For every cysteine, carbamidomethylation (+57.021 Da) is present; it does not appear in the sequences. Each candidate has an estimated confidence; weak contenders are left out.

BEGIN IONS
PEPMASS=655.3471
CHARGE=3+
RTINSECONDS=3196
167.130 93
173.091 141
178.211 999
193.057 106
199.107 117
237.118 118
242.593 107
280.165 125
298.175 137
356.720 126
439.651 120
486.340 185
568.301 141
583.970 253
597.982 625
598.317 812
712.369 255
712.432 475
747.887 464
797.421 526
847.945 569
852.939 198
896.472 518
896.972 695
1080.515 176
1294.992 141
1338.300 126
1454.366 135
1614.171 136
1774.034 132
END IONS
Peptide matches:
1. TAPTVASVLSTSDPEVIVR plus a sodium ion in place of a proton (+21.982 Da), site not determined (prob. 0.40)
Assigned peaks: 486.34 -> y4 | 712.43 -> y6 | 356.72 -> y6^2 | 712.37 -> y13^2 | 747.89 -> y14^2 | 797.42 -> y15^2 | 847.95 -> y16^2 | 896.47 -> y17^2 | 597.98 -> y17^3 | 173.09 -> b2 | 280.17 -> int(PTV-H2O) | 298.18 -> int(PTV) | 598.32 -> y17^3+i | 896.97 -> y17^2+i

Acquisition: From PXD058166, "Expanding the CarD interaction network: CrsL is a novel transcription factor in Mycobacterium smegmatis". Sample source (organism): Mycolicibacterium smegmatis. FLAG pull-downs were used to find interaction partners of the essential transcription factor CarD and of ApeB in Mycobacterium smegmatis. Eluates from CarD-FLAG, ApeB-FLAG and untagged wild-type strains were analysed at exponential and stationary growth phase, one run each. Anti-FLAG M2 resin immunoprecipitation from lysates, elution with 3x FLAG peptide, tryptic digestion; nanoLC on Acclaim PepMap100 50 cm column coupled to Orbitrap Fusion Lumos, label-free. Digestion: trypsin. Fragmentation was carried out by HCD, with Orbitrap Fusion Lumos as the instrument.